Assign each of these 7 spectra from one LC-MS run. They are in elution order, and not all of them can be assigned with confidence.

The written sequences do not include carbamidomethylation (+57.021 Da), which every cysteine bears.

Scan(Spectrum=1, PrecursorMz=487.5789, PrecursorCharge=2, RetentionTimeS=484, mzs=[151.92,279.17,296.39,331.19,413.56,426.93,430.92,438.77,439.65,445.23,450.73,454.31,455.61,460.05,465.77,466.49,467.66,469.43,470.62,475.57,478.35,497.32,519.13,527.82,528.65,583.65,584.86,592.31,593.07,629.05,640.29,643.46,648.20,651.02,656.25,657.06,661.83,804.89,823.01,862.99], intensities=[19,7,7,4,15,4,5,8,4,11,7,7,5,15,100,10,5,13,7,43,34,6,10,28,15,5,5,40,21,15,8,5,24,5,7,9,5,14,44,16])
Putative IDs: no reliable match

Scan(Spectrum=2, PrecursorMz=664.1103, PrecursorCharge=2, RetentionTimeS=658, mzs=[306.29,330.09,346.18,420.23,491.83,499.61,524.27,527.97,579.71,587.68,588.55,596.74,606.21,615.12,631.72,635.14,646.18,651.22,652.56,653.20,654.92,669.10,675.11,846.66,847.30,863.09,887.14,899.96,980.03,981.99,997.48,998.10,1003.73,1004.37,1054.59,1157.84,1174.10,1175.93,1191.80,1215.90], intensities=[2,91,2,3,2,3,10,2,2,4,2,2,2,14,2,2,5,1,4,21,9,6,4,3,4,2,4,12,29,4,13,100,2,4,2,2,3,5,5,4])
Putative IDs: no peptide assigned

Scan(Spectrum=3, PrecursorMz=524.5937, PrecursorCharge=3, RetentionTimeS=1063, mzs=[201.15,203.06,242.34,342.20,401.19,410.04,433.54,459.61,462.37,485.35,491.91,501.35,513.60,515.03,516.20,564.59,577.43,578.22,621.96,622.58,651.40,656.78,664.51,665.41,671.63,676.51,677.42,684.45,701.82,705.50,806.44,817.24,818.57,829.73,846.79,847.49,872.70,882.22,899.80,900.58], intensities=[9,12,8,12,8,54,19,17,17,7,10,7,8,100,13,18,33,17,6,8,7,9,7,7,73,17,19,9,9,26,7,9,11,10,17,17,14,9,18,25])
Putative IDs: no peptide assigned

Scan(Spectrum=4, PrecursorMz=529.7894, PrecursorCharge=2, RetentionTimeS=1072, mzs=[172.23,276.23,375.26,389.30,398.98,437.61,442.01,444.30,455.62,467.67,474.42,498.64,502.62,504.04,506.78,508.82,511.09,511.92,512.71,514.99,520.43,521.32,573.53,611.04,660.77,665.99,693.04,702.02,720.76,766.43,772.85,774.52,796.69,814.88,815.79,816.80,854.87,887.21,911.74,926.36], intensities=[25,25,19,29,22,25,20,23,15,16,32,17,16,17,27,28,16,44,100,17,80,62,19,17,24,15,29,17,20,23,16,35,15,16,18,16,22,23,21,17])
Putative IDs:
#1 EIGGEVVVEK, 80%
#2 something else, 20%
Annotation: 276.23: y(2)+, 375.26: y(3)+, 474.42: y(4)+, 520.43: parent-H2O++, 573.53: y(5)+

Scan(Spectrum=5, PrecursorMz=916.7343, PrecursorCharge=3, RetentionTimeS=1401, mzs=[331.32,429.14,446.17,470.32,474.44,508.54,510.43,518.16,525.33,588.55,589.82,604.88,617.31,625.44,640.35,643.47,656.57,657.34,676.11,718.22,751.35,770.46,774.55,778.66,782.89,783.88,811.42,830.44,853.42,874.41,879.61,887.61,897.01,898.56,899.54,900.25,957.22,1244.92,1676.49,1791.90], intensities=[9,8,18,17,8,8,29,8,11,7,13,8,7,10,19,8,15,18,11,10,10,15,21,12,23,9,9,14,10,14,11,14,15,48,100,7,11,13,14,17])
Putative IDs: unknown

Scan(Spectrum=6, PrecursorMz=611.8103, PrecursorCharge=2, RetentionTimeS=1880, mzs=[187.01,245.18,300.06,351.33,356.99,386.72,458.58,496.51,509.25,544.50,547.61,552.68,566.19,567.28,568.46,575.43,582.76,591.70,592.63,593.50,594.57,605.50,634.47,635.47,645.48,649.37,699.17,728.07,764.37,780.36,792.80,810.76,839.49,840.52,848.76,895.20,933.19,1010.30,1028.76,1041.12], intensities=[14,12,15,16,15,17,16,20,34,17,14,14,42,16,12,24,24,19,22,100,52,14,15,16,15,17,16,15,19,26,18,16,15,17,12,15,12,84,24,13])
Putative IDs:
#1 IVDMDAVNAFK, 80%
#2 something else, 20%
Annotation: 300.06: a(3)+, 649.37: y(6)+, 764.37: y(7)+, 895.20: y(8)+, 1010.30: y(9)+

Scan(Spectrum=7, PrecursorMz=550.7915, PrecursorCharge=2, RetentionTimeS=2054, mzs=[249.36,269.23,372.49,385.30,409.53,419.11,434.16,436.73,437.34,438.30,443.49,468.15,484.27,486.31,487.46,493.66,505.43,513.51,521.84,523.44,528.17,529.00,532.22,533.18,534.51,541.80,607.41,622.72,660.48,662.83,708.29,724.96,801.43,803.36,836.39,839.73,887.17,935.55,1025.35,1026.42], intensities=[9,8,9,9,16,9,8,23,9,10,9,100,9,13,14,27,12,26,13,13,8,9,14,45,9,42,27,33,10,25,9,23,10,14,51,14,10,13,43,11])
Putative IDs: unassigned

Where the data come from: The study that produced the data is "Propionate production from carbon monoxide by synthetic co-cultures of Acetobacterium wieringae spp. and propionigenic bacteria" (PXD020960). The study covers Acetobacterium wieringae and Anaerotignum neopropionicum DSM 3847. The study asks how a synthetic co-culture of the carboxydotrophic acetogen Acetobacterium wieringae strain JM and the propionigenic Anaerotignum neopropionicum converts carbon monoxide into propionate. Co-cultures grown on CO with acetate were sampled for proteomics at the acetogenic phase (day 4) and at later propionigenic phases (days 11 and 15); gel lanes were cut into slices and measured separately. Conditions of this sample: strain: Acetobacterium wieringae strain JM + Anaerotignum neopropionicum DSM 3847; material: cell pellet; treatment: carbon monoxide with 20 mM acetate; medium: basal medium with 1 mM formate, 0.1 g/L yeast extract, 20 mM acetate, CO/N2/CO2 (50:30:20) headspace; time: day 4; extract: SDS lysate, in-gel trypsin digest; fraction: gel slice 1. Protease used: trypsin. Note that the data were acquired on LTQ Orbitrap with CID fragmentation. Fragment masses are of low resolution, good to about 0.5 m/z.